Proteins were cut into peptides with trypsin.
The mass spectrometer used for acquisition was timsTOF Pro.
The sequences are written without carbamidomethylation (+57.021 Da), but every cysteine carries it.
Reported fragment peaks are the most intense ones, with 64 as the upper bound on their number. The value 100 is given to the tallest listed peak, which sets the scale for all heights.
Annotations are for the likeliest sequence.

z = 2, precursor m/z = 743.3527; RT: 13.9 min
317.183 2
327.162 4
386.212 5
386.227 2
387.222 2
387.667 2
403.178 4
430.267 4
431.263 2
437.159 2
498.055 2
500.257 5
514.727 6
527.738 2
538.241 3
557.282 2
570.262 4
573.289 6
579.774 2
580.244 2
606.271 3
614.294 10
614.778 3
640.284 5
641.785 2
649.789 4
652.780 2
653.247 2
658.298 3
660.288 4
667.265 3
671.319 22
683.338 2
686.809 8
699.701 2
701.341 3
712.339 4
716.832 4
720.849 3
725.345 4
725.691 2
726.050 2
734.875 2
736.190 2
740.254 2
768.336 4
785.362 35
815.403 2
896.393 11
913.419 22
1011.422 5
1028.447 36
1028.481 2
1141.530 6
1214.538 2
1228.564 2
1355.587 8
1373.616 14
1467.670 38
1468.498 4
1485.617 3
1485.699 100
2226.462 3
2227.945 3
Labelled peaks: 386.212 -> y3, 500.257 -> y4, 614.294 -> y5, 671.319 -> y6, 785.362 -> y7, 913.419 -> y8, 1028.447 -> y9, 514.727 -> y9^2+, 1141.530 -> y10, 1228.564 -> y11, 614.778 -> y11^2+, 658.298 -> y12^2+, 686.809 -> y13^2+, 573.289 -> b6, 701.341 -> b7, 1214.538 -> b12, 768.336 -> y7-NH3, 896.393 -> y8-NH3, 1011.422 -> y9-NH3, 606.271 -> y11-NH3^2+, 649.789 -> y12-NH3^2+, 1355.587 -> y13-NH3, 327.162 -> b4-H2O, 683.338 -> b7-H2O, 1485.699 -> precursor, 403.178 -> int SSLD
Top hit: IGSSLDQNGNNNPR
Probability correct: 99%
Could also be: none
Precursor mass error: -4.0 ppm | Explained intensity: 68% | Backbone bonds with an ion: 12 of 13 | Protein match: Fucolectin-3-like (LOC113115883, A0A6P6R356) | Residues: 256-269 | Observed mass: 1484.691 Da | Residues the ladder does not order: P13-R14